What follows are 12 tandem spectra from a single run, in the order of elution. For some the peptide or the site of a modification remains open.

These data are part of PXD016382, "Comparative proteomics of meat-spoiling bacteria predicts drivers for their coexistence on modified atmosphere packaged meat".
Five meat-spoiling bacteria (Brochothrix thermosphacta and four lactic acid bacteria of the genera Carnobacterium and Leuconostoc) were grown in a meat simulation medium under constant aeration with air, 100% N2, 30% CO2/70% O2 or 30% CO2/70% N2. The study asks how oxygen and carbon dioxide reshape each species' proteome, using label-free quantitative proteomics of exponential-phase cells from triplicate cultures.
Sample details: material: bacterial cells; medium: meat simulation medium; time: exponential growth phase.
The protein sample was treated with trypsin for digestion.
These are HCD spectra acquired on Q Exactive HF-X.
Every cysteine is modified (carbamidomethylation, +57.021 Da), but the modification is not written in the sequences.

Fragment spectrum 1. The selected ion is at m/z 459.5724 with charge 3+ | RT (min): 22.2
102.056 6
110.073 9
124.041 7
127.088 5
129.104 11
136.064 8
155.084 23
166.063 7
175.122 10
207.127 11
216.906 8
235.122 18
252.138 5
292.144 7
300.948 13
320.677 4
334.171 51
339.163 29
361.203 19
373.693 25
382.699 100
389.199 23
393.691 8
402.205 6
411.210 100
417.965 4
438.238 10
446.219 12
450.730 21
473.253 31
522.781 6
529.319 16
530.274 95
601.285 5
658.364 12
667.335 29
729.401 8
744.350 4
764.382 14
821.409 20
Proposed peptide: GM[+15.9949]KDLSAEERPK [low]
Peaks accounted for:
102.06  imm(E)
129.10  y1-18
320.68  y5-18^2
529.32  y4
658.36  y5
729.40  y6

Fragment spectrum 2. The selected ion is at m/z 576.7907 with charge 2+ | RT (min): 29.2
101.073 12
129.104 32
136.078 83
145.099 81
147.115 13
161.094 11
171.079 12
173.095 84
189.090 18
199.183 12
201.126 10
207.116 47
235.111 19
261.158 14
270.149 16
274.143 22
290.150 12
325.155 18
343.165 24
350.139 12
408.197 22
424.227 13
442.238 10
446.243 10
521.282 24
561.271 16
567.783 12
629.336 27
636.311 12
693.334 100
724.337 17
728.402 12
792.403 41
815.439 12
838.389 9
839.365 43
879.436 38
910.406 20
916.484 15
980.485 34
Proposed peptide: TATSVGDIM[+15.9949]NK [very high]
Modifications: oxidation on M9 | Theoretical neutral mass: 1151.5492 Da | Matched intensity: 64% | Bonds covered: 9 of 10
Peaks accounted for:
129.10  y1-18
145.10  a2
147.12  y1
161.09  int. TS-28
171.08  int. TS-18
173.10  b2
189.09  int. TS
261.16  y2
274.14  b3
343.17  b4-18
408.20  y3
442.24  b5-18
521.28  y4
567.78  p-18^2
629.34  y6-64
636.31  y5
693.33  y6
728.40  y7-64
792.40  y7
815.44  y8-64
879.44  y8
916.48  y9-64
980.49  y9

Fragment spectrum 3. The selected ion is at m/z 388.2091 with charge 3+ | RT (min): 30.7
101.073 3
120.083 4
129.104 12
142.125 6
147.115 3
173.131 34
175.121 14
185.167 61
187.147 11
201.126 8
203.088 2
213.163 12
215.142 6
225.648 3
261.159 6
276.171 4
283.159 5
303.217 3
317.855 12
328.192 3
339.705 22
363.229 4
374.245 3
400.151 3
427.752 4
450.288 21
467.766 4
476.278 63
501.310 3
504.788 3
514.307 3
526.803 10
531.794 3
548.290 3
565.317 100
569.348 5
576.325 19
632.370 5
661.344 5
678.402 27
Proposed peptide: QSDSLDELKK [low]
Peaks accounted for:
101.07  a1
147.12  y1
400.15  b4-18
632.37  y5

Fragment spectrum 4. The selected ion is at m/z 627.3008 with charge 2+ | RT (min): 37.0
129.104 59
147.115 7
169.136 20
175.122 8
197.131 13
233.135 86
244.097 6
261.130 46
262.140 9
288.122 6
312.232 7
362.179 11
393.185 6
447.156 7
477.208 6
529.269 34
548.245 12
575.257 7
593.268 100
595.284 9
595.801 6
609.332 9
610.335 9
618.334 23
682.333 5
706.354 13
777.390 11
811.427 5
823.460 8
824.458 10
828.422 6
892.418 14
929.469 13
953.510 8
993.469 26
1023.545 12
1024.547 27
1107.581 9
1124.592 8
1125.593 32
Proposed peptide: M[+15.9949]LTDAIPSM[+15.9949]DK [very high]
Modifications: oxidation on M1 and oxidation on M9 | Theoretical neutral mass: 1252.5679 Da | Matched intensity: 67% | Bonds covered: 7 of 10
Peaks accounted for:
129.10  y1-18
147.12  y1
197.13  b2-64
233.14  a2
261.13  b2
262.14  y2
288.12  int. TDA
362.18  b3
477.21  b4
529.27  y5-64
548.25  b5
575.26  y5-18
593.27  y5
706.35  y6
777.39  y7
828.42  y8-64
892.42  y8
929.47  y9-64
993.47  y9

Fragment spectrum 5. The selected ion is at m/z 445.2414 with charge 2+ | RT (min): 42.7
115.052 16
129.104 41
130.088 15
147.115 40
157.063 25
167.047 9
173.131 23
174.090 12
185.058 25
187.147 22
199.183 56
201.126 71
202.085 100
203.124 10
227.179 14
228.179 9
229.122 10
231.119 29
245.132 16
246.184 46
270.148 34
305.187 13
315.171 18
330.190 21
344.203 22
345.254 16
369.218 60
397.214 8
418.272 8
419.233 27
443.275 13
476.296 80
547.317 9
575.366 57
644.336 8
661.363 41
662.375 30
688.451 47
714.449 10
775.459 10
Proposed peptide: NEVETAVK [moderate]
Peaks accounted for:
130.09  y1-17
147.12  y1
201.13  y4-17^2
246.18  y2
315.17  a3
418.27  y4
547.32  y5

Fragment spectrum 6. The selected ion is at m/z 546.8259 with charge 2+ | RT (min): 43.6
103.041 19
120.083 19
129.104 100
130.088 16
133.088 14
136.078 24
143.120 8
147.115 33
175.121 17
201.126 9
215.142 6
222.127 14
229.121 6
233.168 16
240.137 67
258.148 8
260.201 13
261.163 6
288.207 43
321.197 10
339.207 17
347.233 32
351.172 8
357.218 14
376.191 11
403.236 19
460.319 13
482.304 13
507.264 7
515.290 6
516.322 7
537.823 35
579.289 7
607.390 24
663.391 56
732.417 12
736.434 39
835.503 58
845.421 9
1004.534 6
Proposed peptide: EKVEFISLK [very high]
Modifications: none | Theoretical neutral mass: 1091.6227 Da | Matched intensity: 65% | Bonds covered: 8 of 8
Peaks accounted for:
120.08  imm(F)
129.10  y1-18
130.09  y1-17
147.12  y1
201.13  int. IS
229.12  int. VE
233.17  int. FI-28
240.14  b2-18
258.15  b2
260.20  y2
261.16  int. FI
339.21  b3-18
347.23  y3
357.22  b3
376.19  int. VEF
460.32  y4
482.30  y8^2
537.82  p-18^2
607.39  y5
736.43  y6
835.50  y7

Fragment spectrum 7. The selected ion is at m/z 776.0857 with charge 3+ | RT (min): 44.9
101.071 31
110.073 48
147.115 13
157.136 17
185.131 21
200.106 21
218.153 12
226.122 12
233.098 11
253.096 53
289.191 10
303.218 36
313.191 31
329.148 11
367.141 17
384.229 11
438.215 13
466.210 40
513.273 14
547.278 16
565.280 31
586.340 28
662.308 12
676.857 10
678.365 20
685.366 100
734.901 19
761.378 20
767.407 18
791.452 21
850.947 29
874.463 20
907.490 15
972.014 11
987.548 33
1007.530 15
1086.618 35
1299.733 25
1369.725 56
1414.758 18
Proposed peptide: LAQAEITMVPQTTNELPADKR [high]
Modifications: none | Theoretical neutral mass: 2325.1998 Da | Matched intensity: 51% | Bonds covered: 9 of 20
Peaks accounted for:
101.07  imm(Q)
157.14  a2
185.13  b2
200.11  int. AQ
226.12  int. PQ
233.10  int. TM
303.22  y2
313.19  b3
329.15  int. QAE
384.23  b4
513.27  b5
586.34  y5
676.86  y12-17^2
685.37  y12^2
734.90  y13^2
850.95  y15^2
907.49  y16^2
972.01  y17^2
1007.53  y18^2
1369.73  y12
Further peaks fit a co-eluting peptide: HDNVVLIVDEEAAK (2+), giving y1 147.12, y2 218.15, b2 253.10, y3 289.19, b3 367.14, b4 466.21, y5 547.28, b5 565.28, y6 662.31, b6 678.37, y7 761.38, b7 791.45, y8 874.46, y9 987.55, y10 1086.62, y12 1299.73, y13 1414.76

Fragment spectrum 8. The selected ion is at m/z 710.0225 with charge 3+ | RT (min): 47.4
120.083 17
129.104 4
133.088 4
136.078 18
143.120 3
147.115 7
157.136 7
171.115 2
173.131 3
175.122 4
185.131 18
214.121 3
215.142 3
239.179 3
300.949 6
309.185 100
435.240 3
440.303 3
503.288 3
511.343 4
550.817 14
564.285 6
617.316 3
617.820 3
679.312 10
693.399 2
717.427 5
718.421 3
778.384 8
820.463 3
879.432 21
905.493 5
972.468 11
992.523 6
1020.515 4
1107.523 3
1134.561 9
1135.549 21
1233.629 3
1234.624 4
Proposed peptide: no peptide assigned

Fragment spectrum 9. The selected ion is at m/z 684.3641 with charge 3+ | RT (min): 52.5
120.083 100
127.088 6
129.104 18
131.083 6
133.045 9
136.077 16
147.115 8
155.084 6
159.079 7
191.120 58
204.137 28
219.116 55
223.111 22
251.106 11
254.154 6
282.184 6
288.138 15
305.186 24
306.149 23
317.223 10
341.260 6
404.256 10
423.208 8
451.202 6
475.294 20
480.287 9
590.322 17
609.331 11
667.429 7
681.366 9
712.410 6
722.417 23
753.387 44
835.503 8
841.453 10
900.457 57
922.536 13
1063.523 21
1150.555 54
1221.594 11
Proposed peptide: KLVQAGDECQSLLEYIGK [very high]
Modifications: only the fixed ones | Theoretical neutral mass: 2050.0405 Da | Matched intensity: 22% | Bonds covered: 11 of 17
Peaks accounted for:
129.10  y1-18
133.05  imm(C(cam))
136.08  imm(Y)
147.12  y1
204.14  y2
317.22  y3
341.26  b3
480.29  y4
609.33  y5
712.41  b7
722.42  y6
835.50  y7
841.45  b8
922.54  y8

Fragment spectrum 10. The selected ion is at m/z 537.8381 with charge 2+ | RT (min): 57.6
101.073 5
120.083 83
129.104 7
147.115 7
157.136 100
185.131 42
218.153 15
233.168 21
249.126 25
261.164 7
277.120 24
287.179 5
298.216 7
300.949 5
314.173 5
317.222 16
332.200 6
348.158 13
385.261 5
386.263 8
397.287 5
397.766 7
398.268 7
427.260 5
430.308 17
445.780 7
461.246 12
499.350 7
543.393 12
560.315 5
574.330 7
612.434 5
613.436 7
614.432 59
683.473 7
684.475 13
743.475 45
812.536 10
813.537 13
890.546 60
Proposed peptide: ALFEAILVAK [very high]
Modifications: none | Theoretical neutral mass: 1073.6485 Da | Matched intensity: 84% | Bonds covered: 8 of 9
Peaks accounted for:
120.08  imm(F)
129.10  y1-18
147.12  y1
157.14  a2
185.13  b2
218.15  y2
233.17  int. LF-28
249.13  int. FE-28
261.16  int. LF
277.12  int. FE
298.22  int. AIL
314.17  int. EAI
317.22  y3
332.20  b3
348.16  int. FEA
397.29  int. AILV
427.26  int. EAIL
430.31  y4
445.78  y8^2
461.25  b4
543.39  y5
614.43  y6
743.48  y7
890.55  y8

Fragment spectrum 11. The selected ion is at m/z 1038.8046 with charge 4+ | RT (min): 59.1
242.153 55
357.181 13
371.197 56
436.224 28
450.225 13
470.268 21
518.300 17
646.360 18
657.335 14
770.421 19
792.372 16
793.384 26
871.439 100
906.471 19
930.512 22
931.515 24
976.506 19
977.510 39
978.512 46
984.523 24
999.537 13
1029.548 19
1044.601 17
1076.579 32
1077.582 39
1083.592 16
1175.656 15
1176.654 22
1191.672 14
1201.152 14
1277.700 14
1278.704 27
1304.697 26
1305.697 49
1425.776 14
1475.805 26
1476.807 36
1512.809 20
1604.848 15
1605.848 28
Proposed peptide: IAVQEAHKLNIPIVGIVDTNCDPDEIDVVIPANDDAIR [low]
Peaks accounted for:
436.22  y8^2
770.42  y14^2
871.44  y8
984.52  y9
1083.59  y10
1201.15  b22^2

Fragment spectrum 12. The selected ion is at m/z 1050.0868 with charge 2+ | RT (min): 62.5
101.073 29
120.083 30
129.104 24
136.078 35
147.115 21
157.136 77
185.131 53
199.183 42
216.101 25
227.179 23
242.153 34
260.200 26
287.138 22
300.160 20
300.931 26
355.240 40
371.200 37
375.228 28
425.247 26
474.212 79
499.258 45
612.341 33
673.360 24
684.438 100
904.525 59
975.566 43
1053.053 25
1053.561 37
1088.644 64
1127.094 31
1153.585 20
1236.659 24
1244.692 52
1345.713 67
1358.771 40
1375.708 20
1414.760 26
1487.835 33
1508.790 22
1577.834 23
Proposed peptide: AGLEGALENGVLAGYPLVDIK [very high]
Modifications: none | Theoretical neutral mass: 2098.1310 Da | Matched intensity: 44% | Bonds covered: 11 of 20
Peaks accounted for:
101.07  a2
129.10  y1-18
136.08  imm(Y)
147.12  y1
242.15  b3
260.20  y2
300.16  int. GLE
371.20  b4
375.23  y3
425.25  int. PLVD
499.26  b6
612.34  b7
684.44  y6
904.53  y8
975.57  y9
1088.64  y10
1487.84  y14